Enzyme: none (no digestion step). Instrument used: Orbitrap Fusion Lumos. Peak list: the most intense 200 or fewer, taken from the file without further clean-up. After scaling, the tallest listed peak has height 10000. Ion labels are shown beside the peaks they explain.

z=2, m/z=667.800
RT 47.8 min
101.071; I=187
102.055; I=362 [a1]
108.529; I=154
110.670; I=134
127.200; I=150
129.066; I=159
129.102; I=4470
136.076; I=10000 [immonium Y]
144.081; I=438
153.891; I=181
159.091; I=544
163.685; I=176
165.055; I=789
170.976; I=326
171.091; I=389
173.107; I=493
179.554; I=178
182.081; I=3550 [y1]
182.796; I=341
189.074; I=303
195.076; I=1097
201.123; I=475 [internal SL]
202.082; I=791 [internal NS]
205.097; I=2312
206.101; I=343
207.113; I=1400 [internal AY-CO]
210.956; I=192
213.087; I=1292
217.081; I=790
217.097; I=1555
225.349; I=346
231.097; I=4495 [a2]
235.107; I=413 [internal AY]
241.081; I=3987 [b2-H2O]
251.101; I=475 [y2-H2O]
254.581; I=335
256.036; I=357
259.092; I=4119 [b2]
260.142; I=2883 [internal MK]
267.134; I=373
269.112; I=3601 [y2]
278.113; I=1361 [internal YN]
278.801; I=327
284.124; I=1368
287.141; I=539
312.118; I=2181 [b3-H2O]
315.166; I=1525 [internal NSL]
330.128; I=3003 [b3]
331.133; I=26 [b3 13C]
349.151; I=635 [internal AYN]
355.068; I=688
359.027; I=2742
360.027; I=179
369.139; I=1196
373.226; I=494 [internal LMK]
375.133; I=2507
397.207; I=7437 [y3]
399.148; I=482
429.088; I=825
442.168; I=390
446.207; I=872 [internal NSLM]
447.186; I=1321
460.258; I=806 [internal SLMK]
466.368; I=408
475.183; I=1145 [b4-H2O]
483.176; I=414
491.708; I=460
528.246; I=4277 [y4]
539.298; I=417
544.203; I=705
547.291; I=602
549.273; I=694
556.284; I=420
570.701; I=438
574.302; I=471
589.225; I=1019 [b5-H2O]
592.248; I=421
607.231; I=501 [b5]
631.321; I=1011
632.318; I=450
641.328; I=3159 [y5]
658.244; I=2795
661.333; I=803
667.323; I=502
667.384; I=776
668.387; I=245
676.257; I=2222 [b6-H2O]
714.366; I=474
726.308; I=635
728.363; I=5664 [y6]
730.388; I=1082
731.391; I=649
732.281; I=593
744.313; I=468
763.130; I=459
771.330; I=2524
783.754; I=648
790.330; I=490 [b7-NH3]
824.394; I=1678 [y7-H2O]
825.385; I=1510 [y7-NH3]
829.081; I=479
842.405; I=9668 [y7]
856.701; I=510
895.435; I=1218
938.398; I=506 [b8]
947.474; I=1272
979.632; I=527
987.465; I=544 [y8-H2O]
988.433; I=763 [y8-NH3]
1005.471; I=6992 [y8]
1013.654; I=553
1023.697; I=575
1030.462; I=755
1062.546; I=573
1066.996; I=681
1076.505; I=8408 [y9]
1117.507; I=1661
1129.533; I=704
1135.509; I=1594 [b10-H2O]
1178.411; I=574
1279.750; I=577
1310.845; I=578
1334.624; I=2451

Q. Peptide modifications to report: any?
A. No, there is none to report.

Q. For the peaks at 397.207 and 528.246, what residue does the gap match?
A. The two peaks differ by 131.039; this matches methionine (M), residue mass 131.040.

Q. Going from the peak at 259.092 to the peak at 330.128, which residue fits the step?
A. The interval measures 71.036 and matches alanine (A), residue mass 71.037.

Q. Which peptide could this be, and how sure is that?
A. EEAYNSLMKSY
Match confidence: near certain

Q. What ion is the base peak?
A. The annotation at m/z 136.076 is immonium Y, which stands for the immonium ion of tyrosine.

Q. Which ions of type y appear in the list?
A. y1, y2, y3, y4, y5, y6, y7, y8 and y9.

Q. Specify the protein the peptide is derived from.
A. Leucine-rich PPR motif-containing protein, mitochondrial (LRPPRC, P42704), residues 1318 to 1328.

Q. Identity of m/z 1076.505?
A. The annotation at m/z 1076.505 is y9, which stands for the last 9 residues (AYNSLMKSY), charge 1+.